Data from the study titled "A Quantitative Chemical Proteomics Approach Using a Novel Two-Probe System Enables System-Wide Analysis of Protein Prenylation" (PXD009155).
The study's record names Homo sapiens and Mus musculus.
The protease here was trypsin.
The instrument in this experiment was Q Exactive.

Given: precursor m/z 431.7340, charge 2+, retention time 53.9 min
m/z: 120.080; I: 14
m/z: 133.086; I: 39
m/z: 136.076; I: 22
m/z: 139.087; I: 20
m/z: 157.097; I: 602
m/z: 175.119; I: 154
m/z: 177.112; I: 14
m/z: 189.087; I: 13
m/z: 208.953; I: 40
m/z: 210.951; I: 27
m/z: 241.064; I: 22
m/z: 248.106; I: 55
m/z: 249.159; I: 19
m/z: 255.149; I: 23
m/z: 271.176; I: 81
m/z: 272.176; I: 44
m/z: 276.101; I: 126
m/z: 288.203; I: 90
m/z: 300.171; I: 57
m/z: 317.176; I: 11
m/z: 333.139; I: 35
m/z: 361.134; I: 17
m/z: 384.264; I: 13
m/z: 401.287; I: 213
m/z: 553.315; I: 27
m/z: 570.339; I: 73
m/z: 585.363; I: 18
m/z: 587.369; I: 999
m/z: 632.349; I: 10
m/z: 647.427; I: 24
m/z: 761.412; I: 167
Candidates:
1) TSD[+57.0215]TIIR	uncertain
2) TSD[+57.0215]TLLR	uncertain
These differ only by I and L, which have the same mass.
Annotation, taking the likeliest candidate: y1 (175.119), b2 (189.087), y2-NH3 (271.176), y2 (288.203), a3 (333.139), b3 (361.134), y3-NH3 (384.264), y3 (401.287), y6 (761.412)